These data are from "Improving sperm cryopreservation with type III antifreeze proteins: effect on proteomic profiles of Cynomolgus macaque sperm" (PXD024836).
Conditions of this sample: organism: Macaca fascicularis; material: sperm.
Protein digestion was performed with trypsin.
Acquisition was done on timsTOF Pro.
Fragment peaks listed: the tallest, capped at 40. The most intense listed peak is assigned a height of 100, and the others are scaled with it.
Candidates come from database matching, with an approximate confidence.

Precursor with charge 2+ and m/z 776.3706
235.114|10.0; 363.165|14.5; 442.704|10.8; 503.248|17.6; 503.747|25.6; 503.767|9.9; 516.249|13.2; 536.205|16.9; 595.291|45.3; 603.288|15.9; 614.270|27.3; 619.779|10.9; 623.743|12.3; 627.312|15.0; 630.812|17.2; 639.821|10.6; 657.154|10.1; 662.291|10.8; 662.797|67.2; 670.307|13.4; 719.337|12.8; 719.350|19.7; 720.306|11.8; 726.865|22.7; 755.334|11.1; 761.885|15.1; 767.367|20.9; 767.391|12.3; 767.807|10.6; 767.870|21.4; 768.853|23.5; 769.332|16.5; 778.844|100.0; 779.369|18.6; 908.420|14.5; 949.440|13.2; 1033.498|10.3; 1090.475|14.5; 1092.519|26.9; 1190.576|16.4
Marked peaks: 603.288 y5, 503.248 y9 2+, 1092.519 y10, 595.291 y11 2+, 630.812 y12 2+, 363.165 b3, 949.440 b9, 767.367 precursor-H2O 2+, 767.870 precursor-H2O 2+ isotope
Peptide call: YQAPSPPAHSGFHR (0.85) / another sequence or form (0.15)
PTMs: none | Molecular formula: C70H98N22O19 | Theoretical neutral mass: 1550.7379 Da | Explained intensity: 25% | Cleavages seen: 5 of 13 | Order not shown by the fragments: Y1-Q2, P6-H9, S10-R14